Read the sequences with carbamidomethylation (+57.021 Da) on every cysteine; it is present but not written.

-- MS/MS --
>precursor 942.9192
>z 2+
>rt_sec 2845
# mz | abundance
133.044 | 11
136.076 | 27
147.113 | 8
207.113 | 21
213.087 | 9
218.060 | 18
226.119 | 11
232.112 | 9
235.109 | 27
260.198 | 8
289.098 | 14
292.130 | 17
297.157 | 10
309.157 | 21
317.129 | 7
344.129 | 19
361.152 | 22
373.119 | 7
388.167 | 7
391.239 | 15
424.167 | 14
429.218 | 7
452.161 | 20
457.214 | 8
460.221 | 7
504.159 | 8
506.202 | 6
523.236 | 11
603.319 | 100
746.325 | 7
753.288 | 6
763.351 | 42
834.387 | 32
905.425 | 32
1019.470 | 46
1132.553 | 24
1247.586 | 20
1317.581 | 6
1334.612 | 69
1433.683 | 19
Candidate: YAGCVSDLNAACPDMLK
Estimated probability: 99%
Molecular formula: C78H125N21O27S3
Calculated monoisotopic mass: 1883.8216 Da
Explained intensity: 86%
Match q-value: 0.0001
Order taken from the database: Y1-A2, P13-D14
Identified fragments:
603.319	y5
1334.612	y12
1019.470	y9
763.351	y6
834.387	y7
905.425	y8
235.109	b2
136.076	imm. Y
1132.553	y10
207.113	a2
1247.586	y11
452.161	b4
344.129	internal-PDM
1433.683	y13
218.060	internal-GC
292.130	b3
391.239	y3
424.167	a4
289.098	internal-AGC
133.044	imm. C(cam)
213.087	internal-PD
457.214	internal-PDML
147.113	y1
260.198	y2
504.159	internal-CPDM
746.325	y6-NH3
388.167	internal-AGCV
373.119	internal-CPD
317.129	internal-GCV
1317.581	y12-NH3
753.288	b7

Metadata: Conditions of this sample: organism: Arabidopsis thaliana; strain: Columbia; material: submerged culture medium; genotype: wild type; medium: B5 liquid medium with 1% sucrose; extract: Lys-C/trypsin digest. enzyme=trypsin. Acquired on Q Exactive with HCD.